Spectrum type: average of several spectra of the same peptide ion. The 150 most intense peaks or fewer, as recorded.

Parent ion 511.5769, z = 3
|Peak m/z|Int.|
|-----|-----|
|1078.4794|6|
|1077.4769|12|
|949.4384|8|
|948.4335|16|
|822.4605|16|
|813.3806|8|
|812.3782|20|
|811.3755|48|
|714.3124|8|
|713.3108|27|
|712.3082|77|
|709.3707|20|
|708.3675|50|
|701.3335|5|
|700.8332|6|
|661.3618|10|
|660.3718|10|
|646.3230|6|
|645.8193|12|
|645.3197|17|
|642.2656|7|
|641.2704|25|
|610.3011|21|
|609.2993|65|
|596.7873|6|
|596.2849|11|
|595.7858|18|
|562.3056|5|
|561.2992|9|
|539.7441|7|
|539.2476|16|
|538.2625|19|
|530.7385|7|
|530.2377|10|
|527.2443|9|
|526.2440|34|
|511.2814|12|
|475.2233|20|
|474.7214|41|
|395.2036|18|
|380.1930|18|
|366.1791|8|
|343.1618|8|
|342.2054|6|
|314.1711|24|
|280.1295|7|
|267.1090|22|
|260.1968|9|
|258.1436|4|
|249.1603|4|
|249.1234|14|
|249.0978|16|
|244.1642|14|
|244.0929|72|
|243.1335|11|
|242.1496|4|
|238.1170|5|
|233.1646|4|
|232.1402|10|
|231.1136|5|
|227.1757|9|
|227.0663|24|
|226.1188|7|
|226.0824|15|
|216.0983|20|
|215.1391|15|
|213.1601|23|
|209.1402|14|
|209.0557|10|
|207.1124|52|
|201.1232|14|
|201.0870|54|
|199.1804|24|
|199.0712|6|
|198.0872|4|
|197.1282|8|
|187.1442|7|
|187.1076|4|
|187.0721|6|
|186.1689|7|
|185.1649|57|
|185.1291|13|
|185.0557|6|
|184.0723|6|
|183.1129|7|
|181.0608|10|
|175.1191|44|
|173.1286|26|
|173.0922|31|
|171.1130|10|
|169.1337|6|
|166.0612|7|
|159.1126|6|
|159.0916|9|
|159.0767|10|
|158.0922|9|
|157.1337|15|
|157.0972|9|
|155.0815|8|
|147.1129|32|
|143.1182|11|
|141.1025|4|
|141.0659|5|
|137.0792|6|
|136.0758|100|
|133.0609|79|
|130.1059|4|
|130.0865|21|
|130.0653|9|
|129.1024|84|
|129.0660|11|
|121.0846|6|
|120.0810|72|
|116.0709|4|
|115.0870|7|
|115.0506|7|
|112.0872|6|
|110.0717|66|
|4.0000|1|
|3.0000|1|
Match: DQVIEHVADMYGR
ID confidence: 0.99
Not ruled out: none in contention
Modified residues: none; Molecular formula: C65H101N19O22S; Theoretical neutral mass: 1531.7089 Da; Explained intensity: 43%; Backbone bonds with an ion: 11 of 12; Species: Escherichia coli; Order not shown by the fragments: D1-Q2
Peak identities:
Imm-H	110.07
Imm-R-NH3	112.09
Imm-Y	136.08
Imm-Y M+1	137.08
y1-NH3	158.09
y1	175.12
a2	216.10
b2-H2O	226.08
b2-NH3	227.07
y2	232.14
b2	244.09
VIE internal	342.21
b3	343.16
EHV internal	366.18
IEH internal	380.19
y3	395.20
y8^2+	474.72
y8^2+ M+1	475.22
y4	526.24
y4 M+1	527.24
y9-H2O^2+	530.24
y9-H2O^2+ M+1	530.74
y9^2+	539.25
y9^2+ M+1	539.74
y10^2+	595.79
y10^2+ M+1	596.28
y10^2+ M+2	596.79
y5	641.27
y5 M+1	642.27
y11^2+	645.32
y11^2+ M+1	645.82
y11^2+ M+2	646.32
y12-NH3^2+	700.83
y12-NH3^2+ M+1	701.33
y6	712.31
y6 M+1	713.31
y6 M+2	714.31
y7	811.38
y7 M+1	812.38
y7 M+2	813.38
y8	948.43
y8 M+1	949.44
y9	1077.48
y9 M+1	1078.48

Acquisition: Sample organism: Escherichia coli. The peptide ions were fragmented by HCD.